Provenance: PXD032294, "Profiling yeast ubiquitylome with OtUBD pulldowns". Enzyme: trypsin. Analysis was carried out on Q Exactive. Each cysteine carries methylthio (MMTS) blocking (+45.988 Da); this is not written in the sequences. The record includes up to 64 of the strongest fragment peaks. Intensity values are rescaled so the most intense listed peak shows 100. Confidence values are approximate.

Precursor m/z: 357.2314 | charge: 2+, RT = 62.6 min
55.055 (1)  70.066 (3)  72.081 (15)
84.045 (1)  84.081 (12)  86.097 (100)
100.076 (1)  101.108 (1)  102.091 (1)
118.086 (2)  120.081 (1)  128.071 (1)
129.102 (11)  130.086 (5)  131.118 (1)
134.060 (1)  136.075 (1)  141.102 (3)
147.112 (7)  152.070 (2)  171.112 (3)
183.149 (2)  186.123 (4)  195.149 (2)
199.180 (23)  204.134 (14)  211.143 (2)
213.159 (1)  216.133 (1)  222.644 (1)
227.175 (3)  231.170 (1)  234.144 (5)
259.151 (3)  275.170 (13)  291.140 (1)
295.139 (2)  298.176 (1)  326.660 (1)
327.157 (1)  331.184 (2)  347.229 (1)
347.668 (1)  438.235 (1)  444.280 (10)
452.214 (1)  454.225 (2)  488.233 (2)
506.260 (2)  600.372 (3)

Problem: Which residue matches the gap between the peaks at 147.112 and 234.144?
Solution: Gap of 87.032 observed, consistent with residue mass 87.032 for serine (S).

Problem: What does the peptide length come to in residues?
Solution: The peptide is 7 residues long.

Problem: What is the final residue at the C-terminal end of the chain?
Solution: The residue is lysine (K).

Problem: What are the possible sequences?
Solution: LGVPLSK
P(correct): 99%

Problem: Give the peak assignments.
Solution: 70.066 -> immonium P; 72.081 -> immonium V; 84.081 -> immonium K-NH3; 86.097 -> immonium L/I; 101.108 -> immonium K; 129.102 -> y1-H2O; 130.086 -> y1-NH3; 147.112 -> y1; 171.112 -> b2; 183.149 -> int(PL-CO); 211.143 -> int(PL); 216.133 -> y2-H2O; 222.644 -> y4++; 234.144 -> y2; 298.176 -> int(PLS); 347.229 -> y3; 444.280 -> y4; 600.372 -> y6

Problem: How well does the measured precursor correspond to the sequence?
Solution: The calculated m/z equals 357.2314; accordingly, the error equals -0.1 ppm.

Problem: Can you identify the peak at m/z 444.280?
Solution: Ion y4 is the peak at m/z 444.280: the last 4 residues (PLSK), charge 1+.

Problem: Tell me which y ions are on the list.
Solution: y1, y2, y3, y4 and y6.